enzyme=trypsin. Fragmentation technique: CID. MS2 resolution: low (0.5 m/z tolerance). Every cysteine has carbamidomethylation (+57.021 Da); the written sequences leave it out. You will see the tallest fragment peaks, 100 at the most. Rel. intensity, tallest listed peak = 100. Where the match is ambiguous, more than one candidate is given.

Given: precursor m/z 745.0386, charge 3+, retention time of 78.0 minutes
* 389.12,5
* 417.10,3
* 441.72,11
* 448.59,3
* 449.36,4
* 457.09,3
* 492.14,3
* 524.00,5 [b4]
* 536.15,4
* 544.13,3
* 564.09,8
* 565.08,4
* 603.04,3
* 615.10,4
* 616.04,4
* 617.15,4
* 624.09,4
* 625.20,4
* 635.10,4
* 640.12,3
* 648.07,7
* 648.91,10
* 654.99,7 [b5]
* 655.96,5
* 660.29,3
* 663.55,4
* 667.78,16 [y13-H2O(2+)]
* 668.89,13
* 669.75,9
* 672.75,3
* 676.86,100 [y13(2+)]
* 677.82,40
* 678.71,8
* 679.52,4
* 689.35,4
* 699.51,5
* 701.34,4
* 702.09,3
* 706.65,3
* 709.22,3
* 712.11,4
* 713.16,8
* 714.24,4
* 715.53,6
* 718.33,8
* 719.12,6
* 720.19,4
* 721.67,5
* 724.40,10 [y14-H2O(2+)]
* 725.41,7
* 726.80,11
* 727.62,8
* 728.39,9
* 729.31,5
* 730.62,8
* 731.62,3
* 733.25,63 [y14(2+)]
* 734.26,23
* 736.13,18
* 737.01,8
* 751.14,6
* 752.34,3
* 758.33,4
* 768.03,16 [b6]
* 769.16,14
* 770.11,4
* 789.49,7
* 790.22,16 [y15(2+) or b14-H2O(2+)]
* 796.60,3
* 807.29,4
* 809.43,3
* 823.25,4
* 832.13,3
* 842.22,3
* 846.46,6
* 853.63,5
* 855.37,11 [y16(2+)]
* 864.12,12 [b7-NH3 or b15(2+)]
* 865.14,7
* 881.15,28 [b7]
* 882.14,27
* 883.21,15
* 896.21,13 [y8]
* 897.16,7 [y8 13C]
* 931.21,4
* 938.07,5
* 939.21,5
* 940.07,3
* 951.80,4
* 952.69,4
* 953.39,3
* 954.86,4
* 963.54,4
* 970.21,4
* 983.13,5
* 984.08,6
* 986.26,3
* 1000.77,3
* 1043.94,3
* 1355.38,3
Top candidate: YFNVMILGPSQSPYEGGVFK, probability 90%
Modifications: none; Theoretical neutral mass: 2232.0925 Da; Residues the ladder does not order: Y1-V4, G8-S12, P13-K20